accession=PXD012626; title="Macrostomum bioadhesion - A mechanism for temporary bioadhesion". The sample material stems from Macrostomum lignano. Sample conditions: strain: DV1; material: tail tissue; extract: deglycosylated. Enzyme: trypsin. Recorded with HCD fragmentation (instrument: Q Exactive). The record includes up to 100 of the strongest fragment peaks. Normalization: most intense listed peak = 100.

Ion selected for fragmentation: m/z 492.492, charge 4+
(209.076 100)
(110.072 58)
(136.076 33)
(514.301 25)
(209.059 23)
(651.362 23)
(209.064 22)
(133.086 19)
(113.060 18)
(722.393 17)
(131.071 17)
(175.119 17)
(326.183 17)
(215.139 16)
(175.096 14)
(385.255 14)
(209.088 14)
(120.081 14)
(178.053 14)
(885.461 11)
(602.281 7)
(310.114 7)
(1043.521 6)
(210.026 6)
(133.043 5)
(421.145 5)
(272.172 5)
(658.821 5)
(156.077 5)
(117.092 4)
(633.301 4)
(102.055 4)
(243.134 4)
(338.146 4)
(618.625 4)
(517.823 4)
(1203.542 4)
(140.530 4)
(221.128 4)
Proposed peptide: IEGDHVIC[Carbamidomethyl]SAYAHELPR
How sure: 0.99
Elemental formula: C85H131N25O27S; Share of listed intensity explained: 50%; Backbone bonds with an ion: 12 of 16; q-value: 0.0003; Precursor neutral mass: 1965.939 Da; Order taken from the database: G3-V6, S9-A10
Annotation: 110.072: imm. H; 136.076: imm. Y; 514.301: y4; 651.362: y5; 722.393: y6; 175.119: y1; 326.183: y5++; 215.139: a2; 385.255: y3; 885.461: y7; 602.281: y10++; 310.114: internal GDH; 1043.521: y9; 133.043: imm. C(cam); 272.172: y2; 658.821: y11++; 633.301: b6-H2O; 102.055: imm. E; 243.134: b2; 338.146: internal AHE; 618.625: y16+++; 1203.542: y10